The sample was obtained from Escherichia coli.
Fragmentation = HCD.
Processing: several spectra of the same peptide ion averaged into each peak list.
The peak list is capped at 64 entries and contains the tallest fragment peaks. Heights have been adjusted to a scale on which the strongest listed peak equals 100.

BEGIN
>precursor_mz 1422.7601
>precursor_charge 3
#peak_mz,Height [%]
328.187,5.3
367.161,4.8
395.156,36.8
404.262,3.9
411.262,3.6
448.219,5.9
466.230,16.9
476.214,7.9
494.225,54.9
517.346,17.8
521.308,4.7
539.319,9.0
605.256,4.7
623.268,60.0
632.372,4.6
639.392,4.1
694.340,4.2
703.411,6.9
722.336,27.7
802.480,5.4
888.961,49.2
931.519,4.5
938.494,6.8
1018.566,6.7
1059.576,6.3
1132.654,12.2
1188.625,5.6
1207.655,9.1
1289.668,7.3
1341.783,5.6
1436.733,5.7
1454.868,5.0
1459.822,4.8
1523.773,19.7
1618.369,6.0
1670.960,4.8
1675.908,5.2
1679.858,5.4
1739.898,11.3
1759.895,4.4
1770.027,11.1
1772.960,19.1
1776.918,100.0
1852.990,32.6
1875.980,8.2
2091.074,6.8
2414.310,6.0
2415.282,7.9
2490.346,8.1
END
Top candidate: Q(pyro)PGEVEVPVIGGHSGVTILPLLSQVPGVSFTEQEVADLTKR (very strong, 99%)
Share of listed intensity explained: 90%
Bonds covered: 22 of 40
Protein's organism: Escherichia coli
Stretches of unproven order: Q1-E4, P8-I10, G11-I18, P20-L22, S23-Q24, G27-V28, T39-R41
Peak annotations: 328.187 [internal-VEV], 367.161 [a(4)], 395.156 [b(4)], 404.262 [y(3)], 411.262 [internal-PLLS], 466.230 [a(5)], 476.214 [b(5)-H2O], 494.225 [b(5)], 517.346 [y(4)], 539.319 [internal-PLLSQ], 605.256 [b(6)-H2O], 623.268 [b(6)], 632.372 [y(5)], 694.340 [a(7)], 703.411 [y(6)], 722.336 [b(7)], 802.480 [y(7)], 888.961 [y(16) 2+], 931.519 [y(8)], 938.494 [y(17) 2+], 1059.576 [y(9)], 1188.625 [y(10)], 1207.655 [y(22) 2+], 1289.668 [y(11)], 1436.733 [y(12)], 1523.773 [y(13)], 1618.369 [y(31) 2+], 1679.858 [y(15)], 1739.898 [b(18)], 1759.895 [y(16)-NH3], 1772.960 [y(34) 2+], 1776.918 [y(16)], 1852.990 [b(19)], 1875.980 [y(17)], 2091.074 [y(19)], 2414.310 [y(22)], 2415.282 [y(22) isotope], 2490.346 [b(25)]